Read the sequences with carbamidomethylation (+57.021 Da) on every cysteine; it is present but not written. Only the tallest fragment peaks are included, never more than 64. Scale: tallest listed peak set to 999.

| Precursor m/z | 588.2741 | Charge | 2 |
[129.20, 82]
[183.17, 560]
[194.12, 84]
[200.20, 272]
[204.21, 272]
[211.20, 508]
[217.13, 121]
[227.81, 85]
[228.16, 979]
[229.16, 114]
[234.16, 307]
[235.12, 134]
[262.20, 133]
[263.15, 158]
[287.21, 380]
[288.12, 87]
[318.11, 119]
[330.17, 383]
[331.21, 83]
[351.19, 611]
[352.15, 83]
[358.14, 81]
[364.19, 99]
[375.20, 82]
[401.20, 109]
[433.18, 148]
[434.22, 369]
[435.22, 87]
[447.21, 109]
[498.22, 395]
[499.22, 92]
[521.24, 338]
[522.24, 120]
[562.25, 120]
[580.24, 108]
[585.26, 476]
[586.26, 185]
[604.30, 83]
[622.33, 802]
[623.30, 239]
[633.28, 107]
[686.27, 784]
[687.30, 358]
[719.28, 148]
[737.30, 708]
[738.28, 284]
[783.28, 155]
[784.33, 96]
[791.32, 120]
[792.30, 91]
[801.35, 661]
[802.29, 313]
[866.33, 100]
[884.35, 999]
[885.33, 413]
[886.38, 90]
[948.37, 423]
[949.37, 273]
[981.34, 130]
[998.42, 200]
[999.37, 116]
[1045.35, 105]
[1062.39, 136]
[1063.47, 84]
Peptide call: LNFDTSFM(+15.99)GK
P(correct): 0.99
PTMs: oxidation on M8 | Monoisotopic mass: 1174.5329 Da | Explained intensity: 44% | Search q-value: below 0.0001 | Order not fixed by the main ion series: G9-K10
Annotation: a2 (200.20) | y2 (204.21) | b2-NH3 (211.20) | b2 (228.16) | y3 (351.19) | y3 iso1 (352.15) | b3-NH3 (358.14) | b3 (375.20) | y7^2 (401.20) | y4 (498.22) | y4 iso1 (499.22) | y5 (585.26) | y5 iso1 (586.26) | y6 (686.27) | y6 iso1 (687.30) | y7-H2O (783.28) | y7 (801.35) | y7 iso1 (802.29) | y8 (948.37) | y8 iso1 (949.37) | y9 (1062.39) | y9 iso1 (1063.47)

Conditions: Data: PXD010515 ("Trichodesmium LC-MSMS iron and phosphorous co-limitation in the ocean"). In terms of species, the sample is from Trichodesmium erythraeum IMS101. The proteins were cleaved with trypsin. These spectra were measured on Orbitrap Fusion. The fragment scans are low resolution (about ±0.5 m/z).